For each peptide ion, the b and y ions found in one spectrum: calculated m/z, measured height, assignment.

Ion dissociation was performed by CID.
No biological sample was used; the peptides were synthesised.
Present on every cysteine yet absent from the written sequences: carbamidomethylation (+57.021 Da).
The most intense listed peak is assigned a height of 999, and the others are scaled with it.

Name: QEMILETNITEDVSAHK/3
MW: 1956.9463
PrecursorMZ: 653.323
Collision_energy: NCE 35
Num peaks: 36
221.624 1 y_4^2
258.108 24 b_2
271.158 13 y_5^2
284.172 18 y_2
328.672 16 y_6^2
355.209 20 y_3
389.149 16 b_3
393.193 12 y_7^2
442.241 52 y_4
443.717 36 y_8^2
500.259 31 y_9^2
502.233 23 b_4
541.309 37 y_5
557.280 66 y_10^2
607.804 188 y_11^2
615.317 36 b_5
656.336 30 y_6
672.326 261 y_12^2
728.868 999 y_13^2
744.360 17 b_6
785.379 303 y_7
785.410 303 y_14^2
845.407 26 b_7
850.930 226 y_15^2
886.427 222 y_8
906.428 42 b_16^2
915.451 27 y_16^2
959.450 17 b_8
999.511 19 y_9
1072.534 7 b_9
1113.553 11 y_10
1173.582 4 b_10
1214.601 4 y_11
1302.625 1 b_11
1343.644 1 y_12
1417.651 3 b_12

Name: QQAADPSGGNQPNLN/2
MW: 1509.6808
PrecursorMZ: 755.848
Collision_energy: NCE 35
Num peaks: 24
246.145 46 y_2
257.124 28 b_2
328.162 50 b_3
360.188 12 y_3
399.199 173 b_4
457.241 528 y_4
514.226 384 b_5
585.299 154 y_5
611.278 35 b_6
698.310 136 b_7
699.342 119 y_6
812.353 743 b_9
813.385 119 y_8
900.417 19 y_9
926.396 81 b_10
997.470 429 y_10
1054.455 999 b_11
1112.497 204 y_11
1151.508 10 b_12
1183.534 36 y_12
1254.571 8 y_13
1265.551 108 b_13
1378.635 3 b_14
1382.630 3 y_14

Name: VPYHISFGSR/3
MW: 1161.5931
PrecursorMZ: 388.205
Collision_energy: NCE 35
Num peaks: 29
131.579 1 y_2^2
160.090 1 y_3^2
175.119 1 y_1
197.128 14 b_2
233.624 7 y_4^2
249.129 3 b_4^2
262.151 3 y_2
277.140 7 y_5^2
305.671 15 b_5^2
319.172 31 y_3
333.682 15 y_6^2
349.187 80 b_6^2
360.192 2 b_3
402.212 21 y_7^2
422.721 5 b_7^2
451.232 1 b_8^2
466.241 52 y_4
483.743 94 y_8^2
494.748 1 b_9^2
497.251 38 b_4
532.270 999 y_9^2
553.273 50 y_5
610.335 5 b_5
666.357 15 y_6
697.367 2 b_6
803.416 7 y_7
844.435 1 b_7
901.457 1 b_8
966.479 1 y_8

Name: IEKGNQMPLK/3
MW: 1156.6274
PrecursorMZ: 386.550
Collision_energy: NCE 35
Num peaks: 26
147.113 119 y_1
179.128 26 y_3^2
186.118 146 b_3^2
214.629 19 b_4^2
243.134 198 b_2
260.197 39 y_2
271.650 45 b_5^2
335.680 63 b_6^2
357.250 508 y_3
365.699 272 y_6^2
371.229 140 b_3
394.210 51 y_7^2
401.200 78 b_7^2
428.250 35 b_4
458.258 576 y_8^2
488.290 243 y_4
506.268 68 b_9^2
522.779 999 y_9^2
542.293 74 b_5
616.349 89 y_5
670.352 61 b_6
730.392 3 y_6
787.413 28 y_7
801.392 32 b_7
898.445 7 b_8
915.508 1 y_8

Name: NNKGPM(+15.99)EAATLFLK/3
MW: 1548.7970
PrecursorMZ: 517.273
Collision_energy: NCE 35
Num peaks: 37
147.113 12 y_1
179.098 1 b_3^2
207.608 3 b_4^2
229.093 106 b_2
256.135 7 b_5^2
260.197 41 y_2
311.202 61 y_5^2
329.652 54 b_6^2
346.721 51 y_6^2
357.188 37 b_3
382.239 34 y_7^2
394.174 97 b_7^2
407.265 129 y_3
414.210 33 b_4
429.692 299 b_8^2
465.211 221 b_9^2
511.262 709 b_5
520.278 44 y_9^2
520.349 44 y_4
568.805 80 y_10^2
572.277 96 b_11^2
597.315 375 y_11^2
621.397 385 y_5
645.811 232 b_12^2
658.298 55 b_6
661.363 999 y_12^2
692.434 625 y_6
702.353 120 b_13^2
718.384 342 y_13^2
763.471 160 y_7
787.340 33 b_7
858.377 26 b_8
892.514 113 y_8
1030.462 5 b_10
1039.549 2 y_9
1143.546 2 b_11
1193.623 5 y_11

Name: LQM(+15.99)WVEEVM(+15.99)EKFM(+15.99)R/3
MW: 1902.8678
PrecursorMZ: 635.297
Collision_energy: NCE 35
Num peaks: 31
235.115 4 y_3^2
242.150 97 b_2
299.163 6 y_4^2
322.154 5 y_2
389.185 55 b_3
437.202 20 y_6^2
469.223 22 y_3
486.736 66 y_7^2
551.257 43 y_8^2
575.265 31 b_4
615.778 145 y_9^2
665.312 128 y_10^2
674.333 19 b_5
718.333 24 b_11^2
726.360 50 y_5
758.352 350 y_11^2
791.868 14 b_12^2
803.376 15 b_6
831.870 999 y_12^2
865.385 10 b_13^2
873.396 13 y_6
895.899 24 y_13^2
932.418 11 b_7
972.464 18 y_7
1031.487 3 b_8
1101.507 3 y_8
1178.522 1 b_9
1230.549 6 y_9
1307.565 2 b_10
1329.618 2 y_10
1515.697 1 y_11